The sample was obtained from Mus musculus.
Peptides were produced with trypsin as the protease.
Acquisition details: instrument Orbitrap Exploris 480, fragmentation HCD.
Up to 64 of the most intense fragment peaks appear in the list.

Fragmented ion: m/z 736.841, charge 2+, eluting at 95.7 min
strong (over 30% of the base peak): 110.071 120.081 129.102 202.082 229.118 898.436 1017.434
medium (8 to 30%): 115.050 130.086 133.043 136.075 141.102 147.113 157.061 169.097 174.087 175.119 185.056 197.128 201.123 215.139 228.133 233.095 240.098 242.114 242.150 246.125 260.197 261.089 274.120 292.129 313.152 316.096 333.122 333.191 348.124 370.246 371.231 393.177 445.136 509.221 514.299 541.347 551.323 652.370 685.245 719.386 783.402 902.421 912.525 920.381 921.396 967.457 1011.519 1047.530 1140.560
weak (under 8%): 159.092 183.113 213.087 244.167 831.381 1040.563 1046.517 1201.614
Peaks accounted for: 147.11 y1, 260.20 y2, 551.32 y4, 652.37 y5, 783.40 y6, 898.44 y7, 1011.52 y8, 1140.56 y9, 202.08 b2, 333.12 b3, 129.10 y1-H2O, 130.09 y1-NH3, 370.25 y3-H2O, 371.23 y3-NH3, 185.06 b2-NH3, 316.10 b3-NH3, 445.14 b4-NH3, 174.09 a2, 348.12 int(DMT), 393.18 int(TYQ), 136.08 imm Y
Assignment: SNMEIDMTYQLK
Match probability: 0.99
PTMs: none
Matched intensity: 43%
Bonds covered: 9 of 11
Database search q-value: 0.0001
Protein: Rho-associated protein kinase 2 (Rock2, P70336)
Position in protein: 684-695
Protein's organism: Mus musculus
Residues the ladder does not order: S1-N2, Y9-Q10